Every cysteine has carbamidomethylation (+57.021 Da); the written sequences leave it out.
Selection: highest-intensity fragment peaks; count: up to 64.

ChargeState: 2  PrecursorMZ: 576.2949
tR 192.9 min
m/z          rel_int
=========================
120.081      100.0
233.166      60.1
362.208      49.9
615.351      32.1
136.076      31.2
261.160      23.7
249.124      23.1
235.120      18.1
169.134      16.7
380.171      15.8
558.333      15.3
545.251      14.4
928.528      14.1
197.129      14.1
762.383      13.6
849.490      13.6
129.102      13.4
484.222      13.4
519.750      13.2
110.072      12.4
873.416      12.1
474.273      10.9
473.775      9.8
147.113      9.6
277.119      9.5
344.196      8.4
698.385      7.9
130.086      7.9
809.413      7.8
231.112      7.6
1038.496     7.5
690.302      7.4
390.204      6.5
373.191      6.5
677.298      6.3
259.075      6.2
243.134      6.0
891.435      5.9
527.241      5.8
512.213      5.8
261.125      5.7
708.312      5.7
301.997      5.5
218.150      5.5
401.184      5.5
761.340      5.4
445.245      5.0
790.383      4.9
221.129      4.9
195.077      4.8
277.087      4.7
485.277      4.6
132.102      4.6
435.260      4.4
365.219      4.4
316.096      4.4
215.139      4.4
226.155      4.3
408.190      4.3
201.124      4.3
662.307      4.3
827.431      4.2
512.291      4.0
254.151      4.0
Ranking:
  IFEM(+15.99)GPVFT(-18.01)L [85%]
Chemical formula: C56H82N10O14S
Precursor mass error: +1.7 ppm
Share of listed intensity explained: 56%
Cleavages seen: 8 of 9
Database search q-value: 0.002
Protein: Cytochrome c oxidase subunit 2 (MT-CO2, P00403)
Position in protein: 218-227
Protein's organism: Homo sapiens
Residues whose order the peaks leave open: P6-V7
Ion assignments: 132.10 y1 | 215.14 y2 | 362.21 y3 | 558.33 y5 | 615.35 y6 | 762.38 y7 | 891.44 y8 | 1038.50 y9 | 261.16 b2 | 390.20 b3 | 790.38 b7 | 197.13 y2-H2O | 344.20 y3-H2O | 698.39 y7-CH4SO | 827.43 y8-CH4SO | 873.42 y8-H2O | 233.17 a2 | 231.11 internal FT(-18.01) | 249.12 internal FE-CO | 254.15 internal GPV | 259.08 internal EM(+15.99)-H2O | 277.09 internal EM(+15.99) | 277.12 internal FE | 401.18 internal M(+15.99)GPV | 120.08 imm. F

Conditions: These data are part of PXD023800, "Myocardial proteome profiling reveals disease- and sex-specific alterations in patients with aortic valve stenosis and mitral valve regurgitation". The specimen is from Homo sapiens. Recorded for this sample: run type: pooled QC; method: Q Exactive HF-X, label-free data-dependent acquisition, unfractionated. Enzymatic digestion was performed using trypsin. Which fragmentation method? HCD.